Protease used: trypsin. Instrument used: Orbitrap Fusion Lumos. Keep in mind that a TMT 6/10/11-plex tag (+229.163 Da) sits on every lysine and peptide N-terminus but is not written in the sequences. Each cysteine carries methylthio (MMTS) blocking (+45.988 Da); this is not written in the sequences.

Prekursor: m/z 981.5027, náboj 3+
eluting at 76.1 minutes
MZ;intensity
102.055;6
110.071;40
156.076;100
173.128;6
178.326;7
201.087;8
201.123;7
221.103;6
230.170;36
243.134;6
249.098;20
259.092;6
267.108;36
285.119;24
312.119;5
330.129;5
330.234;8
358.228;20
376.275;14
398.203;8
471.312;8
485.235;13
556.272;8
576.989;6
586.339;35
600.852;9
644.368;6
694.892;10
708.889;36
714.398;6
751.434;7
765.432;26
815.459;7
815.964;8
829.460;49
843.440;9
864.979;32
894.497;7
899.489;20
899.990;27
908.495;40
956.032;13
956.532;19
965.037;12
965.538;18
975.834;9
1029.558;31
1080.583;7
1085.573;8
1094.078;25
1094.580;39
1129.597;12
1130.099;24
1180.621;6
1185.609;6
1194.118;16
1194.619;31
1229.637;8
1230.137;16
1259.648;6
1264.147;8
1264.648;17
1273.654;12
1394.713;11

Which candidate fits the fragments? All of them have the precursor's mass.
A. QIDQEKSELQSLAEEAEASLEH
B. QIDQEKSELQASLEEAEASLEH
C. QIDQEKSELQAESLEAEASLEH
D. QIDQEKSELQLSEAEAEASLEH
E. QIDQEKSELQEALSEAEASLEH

Answer: B

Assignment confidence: confident
Fragment annotation:
* 102.06 = imm(E)
* 110.07 = imm(H)
* 156.08 = y1
* 173.13 = internal SL-28
* 201.09 = internal EA
* 201.12 = internal SL
* 230.17 = intact tag
* 243.13 = internal EL
* 259.09 = internal EE
* 267.11 = y2-18
* 285.12 = y2
* 312.12 = internal EEA-18
* 330.13 = internal EEA
* 330.23 = a1
* 358.23 = b1
* 398.20 = y3
* 471.31 = b2
* 485.24 = y4
* 556.27 = y5
* 586.34 = b3
* 600.85 = b6(2+)
* 644.37 = b7(2+)
* 708.89 = b8(2+)
* 714.40 = b4
* 765.43 = b9(2+)
* 829.46 = b10(2+)
* 843.44 = b5
* 864.98 = b11(2+)
* 899.49 = b12-18(2+)
* 899.99 = b12-17(2+)
* 908.50 = b12(2+)
* 956.03 = b13-18(2+)
* 956.53 = b13-17(2+)
* 965.04 = b13(2+)
* 965.54 = b13(2+) 13C
* 975.83 = parent-17(3+)
* 1029.56 = b14(2+)
* 1085.57 = b15-17(2+)
* 1094.08 = b15(2+)
* 1094.58 = b15(2+) 13C
* 1129.60 = b16(2+)
* 1130.10 = b16(2+) 13C
* 1185.61 = b17-17(2+)
* 1194.12 = b17(2+)
* 1194.62 = b17(2+) 13C
* 1229.64 = b18(2+)
* 1230.14 = b18(2+) 13C
* 1264.15 = b19-18(2+)
* 1264.65 = b19-17(2+)